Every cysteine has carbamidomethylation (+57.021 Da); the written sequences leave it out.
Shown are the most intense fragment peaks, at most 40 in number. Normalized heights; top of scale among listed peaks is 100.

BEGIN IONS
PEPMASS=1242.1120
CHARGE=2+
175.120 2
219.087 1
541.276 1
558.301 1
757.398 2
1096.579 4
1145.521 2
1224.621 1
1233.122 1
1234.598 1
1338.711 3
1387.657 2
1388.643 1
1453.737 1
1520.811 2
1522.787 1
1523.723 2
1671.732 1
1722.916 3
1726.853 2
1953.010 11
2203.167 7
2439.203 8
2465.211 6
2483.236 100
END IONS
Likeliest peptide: TGWADTELRDLEPIEQAPNTAR
Reliability: high
Modifications: none
Molecular formula: C106H167N31O38
Precursor mass error: +0.2 ppm
Bonds covered: 8 of 21
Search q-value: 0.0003
Taxon: Streptomyces rimosus
Order taken from the database: T1-D5, T6-E7, L8-R9, L11-E12, P13-E15, Q16-A17, P18-A21
Peak identities: y1 = 175.12 | y5 = 558.30 | y7 = 757.40 | y10 = 1096.58 | y12 = 1338.71 | y13 = 1453.74 | y15 = 1722.92 | y17 = 1953.01 | b10 = 1145.52 | b12 = 1387.66 | b15 = 1726.85 | y5-NH3 = 541.28 | prec-H2O^2 = 1233.12 | prec = 2483.24

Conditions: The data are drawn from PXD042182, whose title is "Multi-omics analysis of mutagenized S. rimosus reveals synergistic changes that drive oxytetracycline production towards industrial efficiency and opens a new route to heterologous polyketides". The material is from Streptomyces rimosus subsp. rimosus. Recorded for this sample: material: cells. Proteins were cut into peptides with trypsin. Acquired on Q Exactive HF. These are deconvoluted peaks, so an ion of higher charge, the precursor included, can appear at its 1+ m/z.